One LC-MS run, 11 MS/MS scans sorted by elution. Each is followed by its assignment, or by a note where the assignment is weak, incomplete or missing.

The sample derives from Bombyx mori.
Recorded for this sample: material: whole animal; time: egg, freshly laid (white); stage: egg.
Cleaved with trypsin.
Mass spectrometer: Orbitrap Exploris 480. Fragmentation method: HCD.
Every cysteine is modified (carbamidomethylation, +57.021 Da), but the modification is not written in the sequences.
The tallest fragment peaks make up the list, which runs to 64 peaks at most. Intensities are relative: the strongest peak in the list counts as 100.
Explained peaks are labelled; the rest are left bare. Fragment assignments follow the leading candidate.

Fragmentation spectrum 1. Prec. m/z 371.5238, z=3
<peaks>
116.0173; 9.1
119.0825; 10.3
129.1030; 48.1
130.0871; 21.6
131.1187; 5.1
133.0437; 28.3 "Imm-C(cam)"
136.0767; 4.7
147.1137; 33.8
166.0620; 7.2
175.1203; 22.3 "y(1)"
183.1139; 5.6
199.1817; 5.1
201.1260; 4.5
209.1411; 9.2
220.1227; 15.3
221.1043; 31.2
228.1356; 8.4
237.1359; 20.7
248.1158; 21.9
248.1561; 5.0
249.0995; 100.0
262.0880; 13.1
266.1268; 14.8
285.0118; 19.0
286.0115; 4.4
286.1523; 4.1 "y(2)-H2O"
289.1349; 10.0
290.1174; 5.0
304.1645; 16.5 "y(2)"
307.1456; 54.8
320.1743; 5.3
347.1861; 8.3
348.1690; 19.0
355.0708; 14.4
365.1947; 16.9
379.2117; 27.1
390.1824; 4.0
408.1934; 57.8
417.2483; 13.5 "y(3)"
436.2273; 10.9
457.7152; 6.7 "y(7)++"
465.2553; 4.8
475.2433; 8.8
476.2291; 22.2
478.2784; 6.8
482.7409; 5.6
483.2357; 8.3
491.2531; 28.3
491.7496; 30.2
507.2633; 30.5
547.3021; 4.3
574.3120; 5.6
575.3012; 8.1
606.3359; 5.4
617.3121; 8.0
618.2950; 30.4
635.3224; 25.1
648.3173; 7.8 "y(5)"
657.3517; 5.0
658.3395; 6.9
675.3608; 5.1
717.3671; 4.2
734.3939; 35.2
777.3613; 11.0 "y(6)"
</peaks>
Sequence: VVHEACIER
ID confidence: 90%
Mass error: +4.6 ppm
Share of listed intensity explained: 10%
Order taken from the database: A5-C6
Likely co-fragmented peptide: IQHVQVTCK (3+, m/z 371.54): 147.11 -> y(1), 307.15 -> y(2), 379.21 -> b(3), 408.19 -> y(3), 478.28 -> b(4), 507.26 -> y(4), 606.34 -> b(5), 635.32 -> y(5), 734.39 -> y(6)

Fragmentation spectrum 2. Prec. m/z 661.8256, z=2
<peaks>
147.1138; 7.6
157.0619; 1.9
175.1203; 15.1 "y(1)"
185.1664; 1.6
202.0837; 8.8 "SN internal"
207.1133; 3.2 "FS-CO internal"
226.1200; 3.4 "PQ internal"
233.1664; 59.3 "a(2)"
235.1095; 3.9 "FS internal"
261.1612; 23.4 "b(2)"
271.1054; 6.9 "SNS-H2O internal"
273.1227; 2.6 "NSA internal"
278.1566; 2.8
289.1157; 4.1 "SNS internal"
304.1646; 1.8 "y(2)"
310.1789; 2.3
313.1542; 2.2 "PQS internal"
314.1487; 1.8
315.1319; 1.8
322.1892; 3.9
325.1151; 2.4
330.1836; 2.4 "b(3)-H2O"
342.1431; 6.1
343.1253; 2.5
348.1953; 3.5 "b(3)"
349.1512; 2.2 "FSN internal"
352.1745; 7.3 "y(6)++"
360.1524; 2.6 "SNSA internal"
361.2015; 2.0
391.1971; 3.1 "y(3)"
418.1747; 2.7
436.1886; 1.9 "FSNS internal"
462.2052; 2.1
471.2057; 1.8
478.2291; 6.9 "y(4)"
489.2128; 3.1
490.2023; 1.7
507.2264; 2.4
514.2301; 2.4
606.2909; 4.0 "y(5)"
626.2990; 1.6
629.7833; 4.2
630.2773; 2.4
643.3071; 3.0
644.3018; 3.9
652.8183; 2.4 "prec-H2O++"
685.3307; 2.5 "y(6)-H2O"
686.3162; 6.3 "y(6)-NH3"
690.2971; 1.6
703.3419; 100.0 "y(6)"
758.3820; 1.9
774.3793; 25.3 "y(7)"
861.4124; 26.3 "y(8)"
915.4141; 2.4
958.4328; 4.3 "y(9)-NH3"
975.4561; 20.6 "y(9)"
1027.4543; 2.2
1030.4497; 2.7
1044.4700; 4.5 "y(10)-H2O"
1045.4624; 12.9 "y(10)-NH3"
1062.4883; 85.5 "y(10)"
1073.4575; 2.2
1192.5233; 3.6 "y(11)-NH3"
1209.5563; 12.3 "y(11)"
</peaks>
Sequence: IFSNSAPQSSER
ID confidence: 99%
Mass error: +7.9 ppm
Share of listed intensity explained: 85%
Order taken from the database: none

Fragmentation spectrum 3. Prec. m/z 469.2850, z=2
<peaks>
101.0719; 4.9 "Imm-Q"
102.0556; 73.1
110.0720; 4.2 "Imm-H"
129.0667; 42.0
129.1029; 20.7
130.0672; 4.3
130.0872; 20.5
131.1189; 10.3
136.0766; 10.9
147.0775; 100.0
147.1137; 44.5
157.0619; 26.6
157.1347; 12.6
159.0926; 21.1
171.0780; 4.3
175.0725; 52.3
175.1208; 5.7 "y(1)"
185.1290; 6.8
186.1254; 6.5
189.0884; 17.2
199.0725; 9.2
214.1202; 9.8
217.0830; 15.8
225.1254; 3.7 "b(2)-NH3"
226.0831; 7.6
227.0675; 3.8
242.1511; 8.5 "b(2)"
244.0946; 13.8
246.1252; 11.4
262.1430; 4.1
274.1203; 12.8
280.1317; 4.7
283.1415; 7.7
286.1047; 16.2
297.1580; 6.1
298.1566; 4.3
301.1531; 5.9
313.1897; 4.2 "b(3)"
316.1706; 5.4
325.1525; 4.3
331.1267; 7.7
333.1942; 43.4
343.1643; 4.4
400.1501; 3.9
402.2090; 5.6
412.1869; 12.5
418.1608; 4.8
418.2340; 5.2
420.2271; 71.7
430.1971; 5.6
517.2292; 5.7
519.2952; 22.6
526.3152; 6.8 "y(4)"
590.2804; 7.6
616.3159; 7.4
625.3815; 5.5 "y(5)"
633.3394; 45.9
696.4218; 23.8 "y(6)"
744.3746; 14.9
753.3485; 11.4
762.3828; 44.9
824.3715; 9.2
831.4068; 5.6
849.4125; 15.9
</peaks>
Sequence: LQAVLTHR
ID confidence: 70%
Likely co-fragmented peptide: SSENVSWK (2+, m/z 468.73): 147.11 -> y(1), 175.07 -> b(2), 333.19 -> y(2), 418.16 -> b(4), 420.23 -> y(3), 517.23 -> b(5), 519.30 -> y(4), 633.34 -> y(5), 762.38 -> y(6), 849.41 -> y(7)

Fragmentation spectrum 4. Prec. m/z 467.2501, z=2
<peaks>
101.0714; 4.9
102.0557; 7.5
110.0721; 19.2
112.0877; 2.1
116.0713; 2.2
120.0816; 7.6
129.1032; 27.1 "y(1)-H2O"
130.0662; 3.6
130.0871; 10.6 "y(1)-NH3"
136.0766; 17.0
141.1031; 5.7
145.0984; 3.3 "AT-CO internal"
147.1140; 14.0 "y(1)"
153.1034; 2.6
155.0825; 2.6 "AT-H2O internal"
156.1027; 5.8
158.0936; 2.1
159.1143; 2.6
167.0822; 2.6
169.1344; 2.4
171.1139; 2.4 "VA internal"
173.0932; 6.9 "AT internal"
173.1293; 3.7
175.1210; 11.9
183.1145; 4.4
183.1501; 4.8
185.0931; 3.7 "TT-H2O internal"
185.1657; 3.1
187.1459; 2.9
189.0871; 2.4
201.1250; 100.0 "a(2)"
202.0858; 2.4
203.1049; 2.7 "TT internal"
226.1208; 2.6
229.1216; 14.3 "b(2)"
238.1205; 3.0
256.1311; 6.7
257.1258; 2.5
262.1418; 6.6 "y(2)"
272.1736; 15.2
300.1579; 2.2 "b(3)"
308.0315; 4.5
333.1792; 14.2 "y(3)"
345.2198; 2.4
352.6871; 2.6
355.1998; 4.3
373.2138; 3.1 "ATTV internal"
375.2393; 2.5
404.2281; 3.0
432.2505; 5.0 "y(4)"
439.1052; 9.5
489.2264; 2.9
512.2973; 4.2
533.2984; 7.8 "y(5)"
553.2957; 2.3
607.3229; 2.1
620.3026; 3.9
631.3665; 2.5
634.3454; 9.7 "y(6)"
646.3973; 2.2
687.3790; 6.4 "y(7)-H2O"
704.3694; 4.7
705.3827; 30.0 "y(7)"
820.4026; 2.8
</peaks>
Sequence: DIATTVADK
ID confidence: 99%
Mass error: +4.5 ppm
Share of listed intensity explained: 56%
Species: Bombyx mori
Order taken from the database: D1-I2

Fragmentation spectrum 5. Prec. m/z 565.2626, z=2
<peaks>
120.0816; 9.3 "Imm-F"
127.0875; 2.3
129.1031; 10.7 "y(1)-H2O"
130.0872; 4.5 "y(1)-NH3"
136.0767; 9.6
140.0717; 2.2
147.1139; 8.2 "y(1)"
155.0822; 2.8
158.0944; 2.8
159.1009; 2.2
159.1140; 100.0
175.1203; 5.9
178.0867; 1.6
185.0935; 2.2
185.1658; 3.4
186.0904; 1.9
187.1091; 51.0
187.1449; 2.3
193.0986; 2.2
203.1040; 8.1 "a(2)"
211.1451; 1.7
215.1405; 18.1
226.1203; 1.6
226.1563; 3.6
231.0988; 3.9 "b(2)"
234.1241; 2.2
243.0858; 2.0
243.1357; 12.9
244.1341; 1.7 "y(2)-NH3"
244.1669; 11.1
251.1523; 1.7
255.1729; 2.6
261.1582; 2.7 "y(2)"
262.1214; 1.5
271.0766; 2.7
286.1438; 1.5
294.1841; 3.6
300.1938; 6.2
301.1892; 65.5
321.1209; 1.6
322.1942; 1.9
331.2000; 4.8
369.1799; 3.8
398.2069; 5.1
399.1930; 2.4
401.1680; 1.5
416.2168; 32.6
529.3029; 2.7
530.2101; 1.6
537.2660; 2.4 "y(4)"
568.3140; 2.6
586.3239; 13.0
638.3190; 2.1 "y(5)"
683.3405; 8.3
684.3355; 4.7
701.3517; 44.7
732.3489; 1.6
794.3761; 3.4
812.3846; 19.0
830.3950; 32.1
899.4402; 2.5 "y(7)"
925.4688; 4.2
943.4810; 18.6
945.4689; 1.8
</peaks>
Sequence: TENFTFENK
ID confidence: 90%
Mass error: +1.7 ppm
Share of listed intensity explained: 9%
Order taken from the database: T1-E2, N3-F4, F6-E7

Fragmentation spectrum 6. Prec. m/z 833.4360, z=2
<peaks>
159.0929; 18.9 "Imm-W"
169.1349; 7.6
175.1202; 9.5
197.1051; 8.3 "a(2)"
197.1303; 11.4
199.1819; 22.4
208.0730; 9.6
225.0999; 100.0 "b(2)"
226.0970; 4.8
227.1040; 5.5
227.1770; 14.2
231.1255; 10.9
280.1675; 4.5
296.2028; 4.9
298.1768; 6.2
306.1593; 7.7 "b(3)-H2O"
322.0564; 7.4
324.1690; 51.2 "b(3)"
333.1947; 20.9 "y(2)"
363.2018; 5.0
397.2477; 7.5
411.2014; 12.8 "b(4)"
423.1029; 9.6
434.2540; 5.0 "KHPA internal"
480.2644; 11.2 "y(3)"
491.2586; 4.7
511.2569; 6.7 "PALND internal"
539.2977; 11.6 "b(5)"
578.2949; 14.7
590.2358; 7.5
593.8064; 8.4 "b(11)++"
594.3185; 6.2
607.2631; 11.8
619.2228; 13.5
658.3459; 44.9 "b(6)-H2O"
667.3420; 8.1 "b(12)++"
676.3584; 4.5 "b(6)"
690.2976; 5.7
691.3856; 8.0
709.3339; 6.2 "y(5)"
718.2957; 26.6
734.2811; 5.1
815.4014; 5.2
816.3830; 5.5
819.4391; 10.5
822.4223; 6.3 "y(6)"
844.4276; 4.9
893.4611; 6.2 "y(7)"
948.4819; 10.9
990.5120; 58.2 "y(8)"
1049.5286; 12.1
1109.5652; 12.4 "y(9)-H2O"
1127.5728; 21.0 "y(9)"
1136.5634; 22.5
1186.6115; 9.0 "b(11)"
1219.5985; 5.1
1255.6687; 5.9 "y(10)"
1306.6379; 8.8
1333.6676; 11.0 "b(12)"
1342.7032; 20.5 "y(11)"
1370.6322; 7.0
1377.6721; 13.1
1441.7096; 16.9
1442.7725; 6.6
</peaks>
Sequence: SHVSKHPALNDFWK
ID confidence: 99%
Mass error: +9.1 ppm
Share of listed intensity explained: 56%
Species: Bombyx mori
Order taken from the database: S1-H2, N10-D11, W13-K14
Likely co-fragmented peptide: LIASM[Oxidation]STEQLSQTSR (2+, m/z 834.42): 175.12 -> y(1), 227.18 -> b(2), 363.20 -> y(3), 491.26 -> y(4), 578.29 -> y(5), 819.44 -> y(7), 948.48 -> y(8), 1049.53 -> y(9), 1136.56 -> y(10), 1370.63 -> y(12)

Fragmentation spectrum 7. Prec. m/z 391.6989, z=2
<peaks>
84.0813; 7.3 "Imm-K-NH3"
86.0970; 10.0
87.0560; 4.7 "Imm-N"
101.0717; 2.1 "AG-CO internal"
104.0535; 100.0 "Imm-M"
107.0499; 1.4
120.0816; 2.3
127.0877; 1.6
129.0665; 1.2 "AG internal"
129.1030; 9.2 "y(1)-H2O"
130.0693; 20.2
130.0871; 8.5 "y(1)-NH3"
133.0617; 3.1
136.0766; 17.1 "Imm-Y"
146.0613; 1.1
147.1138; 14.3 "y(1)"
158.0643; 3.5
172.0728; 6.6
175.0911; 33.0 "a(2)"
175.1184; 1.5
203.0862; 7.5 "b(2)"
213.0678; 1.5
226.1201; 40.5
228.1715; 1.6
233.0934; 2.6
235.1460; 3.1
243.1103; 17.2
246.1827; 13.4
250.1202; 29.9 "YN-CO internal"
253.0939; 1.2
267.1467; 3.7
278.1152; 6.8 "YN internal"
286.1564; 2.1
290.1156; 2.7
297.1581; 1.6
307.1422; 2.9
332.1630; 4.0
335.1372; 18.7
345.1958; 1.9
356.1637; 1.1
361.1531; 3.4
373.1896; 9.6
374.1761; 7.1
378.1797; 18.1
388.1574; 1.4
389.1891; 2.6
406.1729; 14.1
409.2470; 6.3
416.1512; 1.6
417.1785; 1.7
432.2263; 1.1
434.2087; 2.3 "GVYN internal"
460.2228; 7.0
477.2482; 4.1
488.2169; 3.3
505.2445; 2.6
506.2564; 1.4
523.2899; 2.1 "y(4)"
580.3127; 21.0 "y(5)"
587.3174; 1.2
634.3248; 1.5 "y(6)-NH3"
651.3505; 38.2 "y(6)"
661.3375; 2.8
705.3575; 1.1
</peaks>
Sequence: MAGVYNK
ID confidence: 85%
Mass error: +5.1 ppm
Share of listed intensity explained: 54%
Species: Bombyx mori
Order taken from the database: V4-N6

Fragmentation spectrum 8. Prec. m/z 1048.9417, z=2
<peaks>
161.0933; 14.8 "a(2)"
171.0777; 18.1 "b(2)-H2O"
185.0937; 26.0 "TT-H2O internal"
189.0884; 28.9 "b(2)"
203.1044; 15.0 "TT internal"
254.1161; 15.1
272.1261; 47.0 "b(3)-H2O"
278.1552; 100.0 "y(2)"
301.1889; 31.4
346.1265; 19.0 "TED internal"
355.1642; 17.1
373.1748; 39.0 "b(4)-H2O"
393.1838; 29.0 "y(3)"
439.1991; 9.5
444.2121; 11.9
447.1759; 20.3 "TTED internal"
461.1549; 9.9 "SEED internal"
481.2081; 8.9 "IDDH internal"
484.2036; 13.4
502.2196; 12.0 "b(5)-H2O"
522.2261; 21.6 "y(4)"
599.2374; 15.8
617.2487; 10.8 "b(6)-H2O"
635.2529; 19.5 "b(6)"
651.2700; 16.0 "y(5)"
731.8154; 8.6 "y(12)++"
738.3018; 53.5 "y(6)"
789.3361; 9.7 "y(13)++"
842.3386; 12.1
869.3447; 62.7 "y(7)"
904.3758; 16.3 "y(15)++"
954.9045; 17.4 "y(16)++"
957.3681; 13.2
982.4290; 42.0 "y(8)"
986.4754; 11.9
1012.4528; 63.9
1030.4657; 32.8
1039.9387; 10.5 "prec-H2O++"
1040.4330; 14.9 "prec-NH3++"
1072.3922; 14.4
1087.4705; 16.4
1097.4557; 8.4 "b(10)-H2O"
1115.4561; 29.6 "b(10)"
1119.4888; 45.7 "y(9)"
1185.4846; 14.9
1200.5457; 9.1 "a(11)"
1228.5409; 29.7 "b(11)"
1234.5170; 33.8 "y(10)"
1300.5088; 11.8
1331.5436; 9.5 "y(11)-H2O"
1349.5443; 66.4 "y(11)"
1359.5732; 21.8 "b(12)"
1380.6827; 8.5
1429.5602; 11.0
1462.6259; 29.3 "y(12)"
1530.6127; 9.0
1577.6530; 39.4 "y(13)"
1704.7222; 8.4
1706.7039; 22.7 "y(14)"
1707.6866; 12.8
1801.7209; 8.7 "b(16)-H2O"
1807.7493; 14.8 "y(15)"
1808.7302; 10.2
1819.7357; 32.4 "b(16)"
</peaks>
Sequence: STTTEDIDDHLMSEEDMK
ID confidence: 99%
Mass error: +6.0 ppm
Share of listed intensity explained: 75%
Order taken from the database: S1-T2, M17-K18

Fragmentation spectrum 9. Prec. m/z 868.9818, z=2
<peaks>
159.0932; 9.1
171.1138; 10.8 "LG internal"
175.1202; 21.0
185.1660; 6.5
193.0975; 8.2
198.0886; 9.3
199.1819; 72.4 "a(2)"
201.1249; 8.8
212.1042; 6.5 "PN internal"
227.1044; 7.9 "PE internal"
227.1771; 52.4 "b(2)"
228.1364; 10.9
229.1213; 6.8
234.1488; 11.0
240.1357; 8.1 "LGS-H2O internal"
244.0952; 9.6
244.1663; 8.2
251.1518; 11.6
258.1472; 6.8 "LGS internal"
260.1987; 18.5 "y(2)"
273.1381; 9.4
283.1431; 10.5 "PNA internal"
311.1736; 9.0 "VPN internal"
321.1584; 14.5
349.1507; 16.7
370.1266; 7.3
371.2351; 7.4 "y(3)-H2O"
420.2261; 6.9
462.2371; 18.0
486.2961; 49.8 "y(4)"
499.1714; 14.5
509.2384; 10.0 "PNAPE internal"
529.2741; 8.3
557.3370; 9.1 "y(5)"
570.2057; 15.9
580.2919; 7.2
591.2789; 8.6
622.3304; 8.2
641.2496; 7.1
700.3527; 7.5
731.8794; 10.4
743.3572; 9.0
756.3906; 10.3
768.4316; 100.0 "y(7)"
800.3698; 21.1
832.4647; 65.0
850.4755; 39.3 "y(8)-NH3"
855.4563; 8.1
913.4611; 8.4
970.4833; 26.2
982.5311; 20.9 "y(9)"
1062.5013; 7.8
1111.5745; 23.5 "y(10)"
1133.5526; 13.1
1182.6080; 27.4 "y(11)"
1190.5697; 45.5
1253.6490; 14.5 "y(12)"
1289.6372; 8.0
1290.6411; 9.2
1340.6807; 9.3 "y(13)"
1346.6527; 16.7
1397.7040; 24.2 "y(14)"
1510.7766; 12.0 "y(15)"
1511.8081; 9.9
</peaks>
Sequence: LILGSAAEDVPNAPEIK
ID confidence: 99%
Mass error: +7.7 ppm
Share of listed intensity explained: 50%
Species: Bombyx mori
Order taken from the database: D9-V10, P11-N12, P14-E15, I16-K17

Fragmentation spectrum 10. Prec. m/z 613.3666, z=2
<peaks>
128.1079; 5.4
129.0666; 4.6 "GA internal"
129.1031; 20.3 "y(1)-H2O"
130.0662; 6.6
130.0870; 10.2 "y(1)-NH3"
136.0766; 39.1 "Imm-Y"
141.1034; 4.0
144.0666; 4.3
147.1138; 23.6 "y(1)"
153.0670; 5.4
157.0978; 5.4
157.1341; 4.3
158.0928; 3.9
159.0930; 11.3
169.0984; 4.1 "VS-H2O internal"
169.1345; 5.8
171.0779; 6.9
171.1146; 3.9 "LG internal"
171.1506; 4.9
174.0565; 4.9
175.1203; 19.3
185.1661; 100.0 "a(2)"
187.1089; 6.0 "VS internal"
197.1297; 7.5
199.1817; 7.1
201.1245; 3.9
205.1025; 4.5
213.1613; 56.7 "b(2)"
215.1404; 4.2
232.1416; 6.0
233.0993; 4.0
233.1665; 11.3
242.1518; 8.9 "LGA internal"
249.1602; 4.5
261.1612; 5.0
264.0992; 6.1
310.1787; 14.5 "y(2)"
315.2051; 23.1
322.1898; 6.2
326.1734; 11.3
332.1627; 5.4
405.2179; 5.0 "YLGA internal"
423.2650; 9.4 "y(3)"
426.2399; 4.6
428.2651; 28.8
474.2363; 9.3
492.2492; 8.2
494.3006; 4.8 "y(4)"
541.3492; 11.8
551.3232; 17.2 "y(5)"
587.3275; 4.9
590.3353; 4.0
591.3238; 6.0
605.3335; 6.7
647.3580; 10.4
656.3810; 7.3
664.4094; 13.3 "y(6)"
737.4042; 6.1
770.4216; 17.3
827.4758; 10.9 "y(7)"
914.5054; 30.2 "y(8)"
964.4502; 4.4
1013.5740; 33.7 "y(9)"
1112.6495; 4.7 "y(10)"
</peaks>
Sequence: IVVSYLGALYK
ID confidence: 99%
Mass error: +5.6 ppm
Share of listed intensity explained: 56%
Species: Bombyx mori
Order taken from the database: none

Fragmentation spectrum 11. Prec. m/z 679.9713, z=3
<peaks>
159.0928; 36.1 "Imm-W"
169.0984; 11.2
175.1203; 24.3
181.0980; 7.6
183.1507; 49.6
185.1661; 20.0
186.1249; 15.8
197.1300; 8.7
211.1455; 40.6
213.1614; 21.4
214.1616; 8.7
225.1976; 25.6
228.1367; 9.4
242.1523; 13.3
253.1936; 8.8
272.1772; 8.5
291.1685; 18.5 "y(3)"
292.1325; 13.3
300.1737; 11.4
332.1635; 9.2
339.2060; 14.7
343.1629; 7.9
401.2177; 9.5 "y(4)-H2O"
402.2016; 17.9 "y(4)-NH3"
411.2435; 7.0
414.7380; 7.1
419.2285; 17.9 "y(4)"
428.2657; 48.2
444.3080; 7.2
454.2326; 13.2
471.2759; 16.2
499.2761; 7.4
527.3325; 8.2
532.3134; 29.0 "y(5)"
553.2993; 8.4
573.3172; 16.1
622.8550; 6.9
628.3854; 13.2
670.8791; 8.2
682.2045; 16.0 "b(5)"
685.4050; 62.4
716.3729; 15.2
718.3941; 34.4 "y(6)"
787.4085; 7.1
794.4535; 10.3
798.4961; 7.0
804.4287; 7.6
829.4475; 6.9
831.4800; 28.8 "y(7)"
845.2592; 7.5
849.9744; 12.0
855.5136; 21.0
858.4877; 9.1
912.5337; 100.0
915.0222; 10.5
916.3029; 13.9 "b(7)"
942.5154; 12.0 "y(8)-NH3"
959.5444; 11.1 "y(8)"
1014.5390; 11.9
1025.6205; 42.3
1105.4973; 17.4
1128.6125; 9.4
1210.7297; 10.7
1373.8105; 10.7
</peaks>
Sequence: MNCM[Oxidation]EYAYQLWLQGSK
ID confidence: 65%
Runners-up: M[Oxidation]NCMEYAYQLWLQGSK (35%)